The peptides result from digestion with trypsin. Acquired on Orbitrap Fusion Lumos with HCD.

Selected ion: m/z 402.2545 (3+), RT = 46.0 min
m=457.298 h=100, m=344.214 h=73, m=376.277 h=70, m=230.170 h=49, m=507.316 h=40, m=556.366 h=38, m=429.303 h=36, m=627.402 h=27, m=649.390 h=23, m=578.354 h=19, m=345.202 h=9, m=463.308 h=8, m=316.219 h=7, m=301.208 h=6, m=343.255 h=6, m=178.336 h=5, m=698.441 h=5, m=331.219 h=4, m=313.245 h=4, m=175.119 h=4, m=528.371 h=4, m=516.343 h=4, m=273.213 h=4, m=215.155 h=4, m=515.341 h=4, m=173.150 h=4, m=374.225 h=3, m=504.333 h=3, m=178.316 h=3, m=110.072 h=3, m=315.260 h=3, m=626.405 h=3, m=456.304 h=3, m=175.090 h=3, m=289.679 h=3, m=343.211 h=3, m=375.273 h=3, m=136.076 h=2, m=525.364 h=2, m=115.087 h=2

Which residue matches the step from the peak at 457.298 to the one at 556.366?
The interval measures 99.068 and matches valine (V), residue mass 99.068.

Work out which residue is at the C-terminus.
K = lysine.

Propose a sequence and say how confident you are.
[TMT6plex]-NIVAAMK[TMT6plex]
Conf.: 99%

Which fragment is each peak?
376.277 (y1) | 507.316 (y2) | 578.354 (y3) | 289.679 (y3++) | 649.390 (y4) | 344.214 (b1) | 457.298 (b2) | 556.366 (b3) | 627.402 (b4) | 698.441 (b5) | 316.219 (a1) | 429.303 (a2) | 528.371 (a3) | 230.170 (whole tag)